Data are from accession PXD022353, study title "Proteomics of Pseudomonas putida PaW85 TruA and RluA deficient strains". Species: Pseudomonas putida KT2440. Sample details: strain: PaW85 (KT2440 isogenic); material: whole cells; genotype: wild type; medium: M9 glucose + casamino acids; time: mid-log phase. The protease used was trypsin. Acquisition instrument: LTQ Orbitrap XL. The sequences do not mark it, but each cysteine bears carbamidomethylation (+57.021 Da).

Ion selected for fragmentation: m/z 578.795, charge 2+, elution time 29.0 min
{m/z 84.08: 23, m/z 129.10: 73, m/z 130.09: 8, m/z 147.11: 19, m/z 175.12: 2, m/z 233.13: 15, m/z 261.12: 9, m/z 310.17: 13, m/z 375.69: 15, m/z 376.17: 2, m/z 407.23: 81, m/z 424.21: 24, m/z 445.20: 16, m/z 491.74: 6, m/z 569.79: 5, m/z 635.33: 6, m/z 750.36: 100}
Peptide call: LNRGGHDPYK, probable
PTMs: none; Elemental formula: C50H77N17O15; Calculated monoisotopic mass: 1155.5785 Da; Explained intensity: 94%; Bond coverage: 4 of 9; Source protein: Pyruvate dehydrogenase E1 component (aceE, Q88QZ5); Species: Pseudomonas putida
Peak identities:
- 84.08: imm(K-NH3)
- 129.10: y1-H2O
- 130.09: y1-NH3
- 147.11: y1
- 233.13: PY-CO internal
- 261.12: PY internal
- 310.17: y2
- 375.69: b7++
- 407.23: y3
- 424.21: b8++
- 569.79: parent-H2O++
- 635.33: b6
- 750.36: b7